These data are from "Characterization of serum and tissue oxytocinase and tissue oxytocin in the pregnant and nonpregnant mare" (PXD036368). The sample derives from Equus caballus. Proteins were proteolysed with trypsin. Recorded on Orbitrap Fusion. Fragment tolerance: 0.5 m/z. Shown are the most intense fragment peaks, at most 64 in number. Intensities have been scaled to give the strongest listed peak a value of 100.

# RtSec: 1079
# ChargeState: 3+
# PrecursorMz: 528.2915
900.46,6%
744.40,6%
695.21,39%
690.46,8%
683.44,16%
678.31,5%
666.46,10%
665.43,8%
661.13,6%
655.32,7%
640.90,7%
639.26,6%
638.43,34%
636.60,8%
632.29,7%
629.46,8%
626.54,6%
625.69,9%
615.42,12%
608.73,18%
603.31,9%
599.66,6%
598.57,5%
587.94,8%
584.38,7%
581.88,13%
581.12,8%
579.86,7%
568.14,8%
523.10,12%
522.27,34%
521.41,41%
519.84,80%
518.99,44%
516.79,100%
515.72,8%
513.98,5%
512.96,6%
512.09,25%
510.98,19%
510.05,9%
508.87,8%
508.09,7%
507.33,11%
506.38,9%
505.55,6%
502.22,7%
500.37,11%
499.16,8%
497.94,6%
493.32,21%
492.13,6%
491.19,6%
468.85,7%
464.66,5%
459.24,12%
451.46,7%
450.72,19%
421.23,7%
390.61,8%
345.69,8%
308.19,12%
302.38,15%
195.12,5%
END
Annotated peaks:
mz,ion
195.12,b_2
302.38,y_5++
308.19,b_3
390.61,b_7++
421.23,b_4
450.72,y_8++
500.37,y_9++
506.38,y_4
581.88,y_10++
584.38,b_5
603.31,y_5
636.60,b_12++
638.43,y_11++
665.43,b_6-H2O
683.44,b_6
690.46,y_6
695.21,y_12++
900.46,y_8
Plausible peptides:
1. GHLLYVPLSPGHHR (99%)
Modifications: none
Formula: C73H111N23O17
Calculated mass: 1581.8528 Da
Matched intensity: 26%
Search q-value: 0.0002
Protein: Phosphoribosylformylglycinamidine synthase (PFAS, F7DW21)
Residues: 905-918
Protein's organism: Equus caballus